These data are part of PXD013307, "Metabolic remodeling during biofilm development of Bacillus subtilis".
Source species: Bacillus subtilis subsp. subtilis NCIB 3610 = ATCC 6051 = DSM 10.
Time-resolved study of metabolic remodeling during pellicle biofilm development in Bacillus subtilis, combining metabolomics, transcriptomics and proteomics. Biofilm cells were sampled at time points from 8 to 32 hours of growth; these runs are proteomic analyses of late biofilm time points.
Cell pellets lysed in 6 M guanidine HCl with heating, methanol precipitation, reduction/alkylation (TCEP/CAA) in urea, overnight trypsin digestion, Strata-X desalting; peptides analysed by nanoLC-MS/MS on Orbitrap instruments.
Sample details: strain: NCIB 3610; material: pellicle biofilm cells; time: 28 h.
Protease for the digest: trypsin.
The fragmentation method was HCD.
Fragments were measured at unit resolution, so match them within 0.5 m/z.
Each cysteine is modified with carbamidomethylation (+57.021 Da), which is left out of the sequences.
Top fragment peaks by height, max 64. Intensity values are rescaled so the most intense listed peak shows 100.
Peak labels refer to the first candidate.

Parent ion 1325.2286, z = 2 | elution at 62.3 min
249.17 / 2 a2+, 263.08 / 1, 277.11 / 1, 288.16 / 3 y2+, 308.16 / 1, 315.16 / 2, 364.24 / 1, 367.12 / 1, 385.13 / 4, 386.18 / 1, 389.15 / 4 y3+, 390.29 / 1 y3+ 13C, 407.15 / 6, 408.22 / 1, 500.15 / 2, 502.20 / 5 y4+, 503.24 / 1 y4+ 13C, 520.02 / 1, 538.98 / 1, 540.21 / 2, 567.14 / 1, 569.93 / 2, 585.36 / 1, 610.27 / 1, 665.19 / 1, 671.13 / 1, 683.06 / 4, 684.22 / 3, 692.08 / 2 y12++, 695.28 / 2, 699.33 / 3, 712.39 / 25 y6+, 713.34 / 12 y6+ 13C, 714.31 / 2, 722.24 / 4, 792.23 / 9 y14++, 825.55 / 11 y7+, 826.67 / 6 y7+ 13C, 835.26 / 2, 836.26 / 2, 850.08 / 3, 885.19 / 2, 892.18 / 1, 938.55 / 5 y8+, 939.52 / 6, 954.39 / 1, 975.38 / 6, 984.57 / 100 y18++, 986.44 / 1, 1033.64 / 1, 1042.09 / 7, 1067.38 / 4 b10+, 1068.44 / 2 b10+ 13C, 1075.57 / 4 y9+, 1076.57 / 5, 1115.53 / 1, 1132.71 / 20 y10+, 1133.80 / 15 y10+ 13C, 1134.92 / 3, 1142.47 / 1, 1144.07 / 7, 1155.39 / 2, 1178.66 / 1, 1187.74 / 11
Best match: LYSGFDPTADSLHIGHLLPILTLR - 99%
Error: +3.8 ppm; Bonds covered: 11 of 23; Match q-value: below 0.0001; Source protein: Tyrosine--tRNA ligase 1 (tyrS1, P22326); Residues: 34-57; Precursor neutral mass: 2648.443 Da; Stretches of unproven order: L1-D6, P7-D10, S11-L12, H13-I14, P19-I20, L23-R24